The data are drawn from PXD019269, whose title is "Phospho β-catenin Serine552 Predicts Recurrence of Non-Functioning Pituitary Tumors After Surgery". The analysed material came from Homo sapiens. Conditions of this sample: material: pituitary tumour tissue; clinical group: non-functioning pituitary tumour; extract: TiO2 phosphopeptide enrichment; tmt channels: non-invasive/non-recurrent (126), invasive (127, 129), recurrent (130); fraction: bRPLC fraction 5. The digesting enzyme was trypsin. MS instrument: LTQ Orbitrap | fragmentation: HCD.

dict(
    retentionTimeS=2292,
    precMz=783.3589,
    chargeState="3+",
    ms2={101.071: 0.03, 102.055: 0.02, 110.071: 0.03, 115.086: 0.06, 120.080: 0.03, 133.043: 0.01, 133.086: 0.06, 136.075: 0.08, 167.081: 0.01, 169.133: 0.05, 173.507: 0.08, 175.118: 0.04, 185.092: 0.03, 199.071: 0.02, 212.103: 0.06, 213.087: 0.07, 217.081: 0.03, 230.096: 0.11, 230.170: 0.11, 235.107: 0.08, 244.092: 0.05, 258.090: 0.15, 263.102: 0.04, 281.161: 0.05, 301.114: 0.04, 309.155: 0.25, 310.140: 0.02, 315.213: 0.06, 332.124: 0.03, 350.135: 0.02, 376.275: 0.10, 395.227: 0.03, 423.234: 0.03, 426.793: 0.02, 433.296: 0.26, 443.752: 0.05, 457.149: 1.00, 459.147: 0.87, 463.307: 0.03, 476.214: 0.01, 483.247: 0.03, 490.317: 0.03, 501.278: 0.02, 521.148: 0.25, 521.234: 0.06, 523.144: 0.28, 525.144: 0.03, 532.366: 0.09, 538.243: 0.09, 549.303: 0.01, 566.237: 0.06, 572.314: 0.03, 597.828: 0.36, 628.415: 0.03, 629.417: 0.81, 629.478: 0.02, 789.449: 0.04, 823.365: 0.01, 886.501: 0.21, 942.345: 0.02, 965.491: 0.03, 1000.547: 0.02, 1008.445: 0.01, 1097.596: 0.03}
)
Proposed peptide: DFSEDQGYPDPPNPC(cam)PVGK(tmt)
Confidence in the match: very high, 99%
Modified residues: carbamidomethylation on C15 and a TMT 6/10/11-plex tag on K19 | Explained intensity: 44% | Bond coverage: 12 of 18 | Source protein: Neuroendocrine protein 7B2 (SCG5, P05408)
Ion assignments:
376.275  y1 +K(tmt)
433.296  y2 +G
532.366  y3 +V
629.417  y4 +P
315.213  y4^2+
789.449  y5 +C(cam)
395.227  y5^2+
886.501  y6 +P
443.752  y6^2+
1000.547  y7 +N
1097.596  y8 +P
549.303  y8^2+
597.828  y9^2+ +P
263.102  b2 +DF
350.135  b3 +S
942.345  b8
332.124  b3-H2O
235.107  a2
301.114  internal DQG
309.155  internal PPN
310.140  internal PDP
521.234  internal PDPPN
566.237  internal PPNPC(cam)
101.071  immonium Q
102.055  immonium E
120.080  immonium F
133.043  immonium C(cam)
136.075  immonium Y
230.170  intact tag